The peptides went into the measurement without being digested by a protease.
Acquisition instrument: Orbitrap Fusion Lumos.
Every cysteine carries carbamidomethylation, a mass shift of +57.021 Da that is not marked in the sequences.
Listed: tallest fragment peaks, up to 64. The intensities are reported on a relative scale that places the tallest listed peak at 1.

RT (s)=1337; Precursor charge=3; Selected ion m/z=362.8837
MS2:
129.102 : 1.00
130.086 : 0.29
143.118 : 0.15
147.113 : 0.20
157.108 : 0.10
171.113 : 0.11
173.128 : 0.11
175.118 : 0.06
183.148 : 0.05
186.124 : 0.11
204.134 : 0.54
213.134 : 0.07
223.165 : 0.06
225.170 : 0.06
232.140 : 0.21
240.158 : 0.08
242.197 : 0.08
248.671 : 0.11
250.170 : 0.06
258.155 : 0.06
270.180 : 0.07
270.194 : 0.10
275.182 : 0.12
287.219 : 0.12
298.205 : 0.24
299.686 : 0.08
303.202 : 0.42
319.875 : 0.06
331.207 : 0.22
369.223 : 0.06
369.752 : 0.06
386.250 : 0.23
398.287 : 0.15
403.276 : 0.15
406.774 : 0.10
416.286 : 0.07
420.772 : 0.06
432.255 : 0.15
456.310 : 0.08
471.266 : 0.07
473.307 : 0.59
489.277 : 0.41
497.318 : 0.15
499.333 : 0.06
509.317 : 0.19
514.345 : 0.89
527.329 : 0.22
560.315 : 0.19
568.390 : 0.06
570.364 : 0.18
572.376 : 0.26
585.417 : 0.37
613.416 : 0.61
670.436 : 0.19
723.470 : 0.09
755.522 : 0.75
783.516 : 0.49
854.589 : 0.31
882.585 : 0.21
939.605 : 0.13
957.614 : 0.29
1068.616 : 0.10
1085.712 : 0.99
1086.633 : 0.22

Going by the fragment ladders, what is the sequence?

The precursor's neutral mass is 1085.629 Da, given m/z 362.8837 and charge 3+.

Start at 19.018 (water plus a proton) and follow the y series from the C-terminus:
y1 175.118: +156.100 = R
y2 232.140: +57.022 = G
y3 331.207: +99.067 = V
y4 432.255: +101.048 = T
y5 489.277: +57.022 = G
y6 560.315: +71.038 = A
From the final y ion to the whole peptide (MH+): 526.32 = an unassigned stretch

b series, read from the N-terminus, starting from a proton (1.007):
b2 270.194: +269.187 = maybe L/I + R; order not shown
b3 398.287: +128.093 = K
b4 527.329: +129.042 = E

These steps get as far as {269.187}KEAGTVGR, leaving the gaps open.

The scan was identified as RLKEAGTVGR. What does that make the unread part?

269.187 Da is RL, whose residues add up to 269.185.
The whole peptide comes to 1085.631 Da, against 1085.629 measured.

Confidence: very high, 99%
Peak identities: y1-H2O (157.108) | y1 (175.118) | y2 (232.140) | a2 (242.197) | b2 (270.194) | b5(2+) (299.686) | y3 (331.207) | b3 (398.287) | y4 (432.255) | y5-H2O (471.266) | y5 (489.277) | a4 (499.333) | b4-H2O (509.317) | b4 (527.329) | y6 (560.315) | p (1086.633)
Probably co-isolated: RTKKVGIVGK (3+), giving y1 (147.113) | y2 (204.134) | b2 (258.155) | y3 (303.202) | b3 (386.250) | y4 (416.286) | y5 (473.307) | b4 (514.345) | y6 (572.376) | b5 (613.416) | b6 (670.436) | b7 (783.516) | b8 (882.585) | b9 (939.605)